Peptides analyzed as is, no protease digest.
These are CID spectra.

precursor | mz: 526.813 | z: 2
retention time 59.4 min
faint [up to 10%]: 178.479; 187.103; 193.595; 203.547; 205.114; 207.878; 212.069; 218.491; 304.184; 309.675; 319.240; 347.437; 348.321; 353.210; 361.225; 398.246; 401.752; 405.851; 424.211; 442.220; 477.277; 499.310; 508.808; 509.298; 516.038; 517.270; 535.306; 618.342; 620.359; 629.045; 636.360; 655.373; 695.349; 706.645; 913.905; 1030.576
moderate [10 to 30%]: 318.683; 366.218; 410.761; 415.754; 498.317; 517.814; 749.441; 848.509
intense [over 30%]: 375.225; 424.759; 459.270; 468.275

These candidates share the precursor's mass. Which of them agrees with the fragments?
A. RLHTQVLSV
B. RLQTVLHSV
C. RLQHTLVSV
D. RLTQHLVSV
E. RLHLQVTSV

RLQHTLVSV, listed as C. b and y ions matched to peaks: 5 for A, 5 for B, 11 for C, 8 for D and 3 for E.

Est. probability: 99%
Labelled peaks: 304.184: y3; 655.373: y6; 398.246: b3; 535.306: b4; 636.360: b5; 318.683: b5(2+); 749.441: b6; 375.225: b6(2+); 848.509: b7; 424.759: b7(2+); 468.275: b8(2+); 618.342: b5-H2O; 309.675: b5-H2O(2+); 366.218: b6-H2O(2+); 415.754: b7-H2O(2+); 459.270: b8-H2O(2+); 517.814: p-H2O(2+)